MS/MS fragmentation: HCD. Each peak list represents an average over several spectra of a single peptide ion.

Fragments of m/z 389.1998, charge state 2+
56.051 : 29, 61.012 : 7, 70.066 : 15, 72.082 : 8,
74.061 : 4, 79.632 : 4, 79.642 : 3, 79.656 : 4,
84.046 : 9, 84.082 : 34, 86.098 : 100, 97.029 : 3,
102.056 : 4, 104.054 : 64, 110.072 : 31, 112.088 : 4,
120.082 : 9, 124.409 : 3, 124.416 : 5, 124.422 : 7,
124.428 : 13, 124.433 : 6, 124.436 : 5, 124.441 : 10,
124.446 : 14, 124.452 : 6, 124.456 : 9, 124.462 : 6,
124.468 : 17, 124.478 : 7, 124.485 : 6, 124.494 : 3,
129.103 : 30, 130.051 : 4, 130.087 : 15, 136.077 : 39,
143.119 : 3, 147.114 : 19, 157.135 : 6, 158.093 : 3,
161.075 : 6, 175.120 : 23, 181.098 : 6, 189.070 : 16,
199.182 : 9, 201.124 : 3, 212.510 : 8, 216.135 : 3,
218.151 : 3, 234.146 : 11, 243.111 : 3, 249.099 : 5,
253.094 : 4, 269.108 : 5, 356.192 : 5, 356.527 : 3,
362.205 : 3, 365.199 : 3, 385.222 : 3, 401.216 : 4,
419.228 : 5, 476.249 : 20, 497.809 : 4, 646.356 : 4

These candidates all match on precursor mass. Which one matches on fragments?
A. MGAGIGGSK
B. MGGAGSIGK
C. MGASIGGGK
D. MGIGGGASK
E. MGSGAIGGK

D
Matched b and y ions by option: 4 for A, 3 for B, 4 for C, 7 for D and 3 for E.

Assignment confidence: 99%
Fragment annotation: 84.082 imm. K-17, 86.098 imm. L/I, 104.054 imm. M, 129.103 y1-18, 130.087 y1-17, 147.114 y1, 161.075 a2, 189.070 b2, 216.135 y2-18, 234.146 y2, 243.111 GGGA internal, 362.205 y4, 401.216 y5-18, 419.228 y5, 476.249 y6, 646.356 y8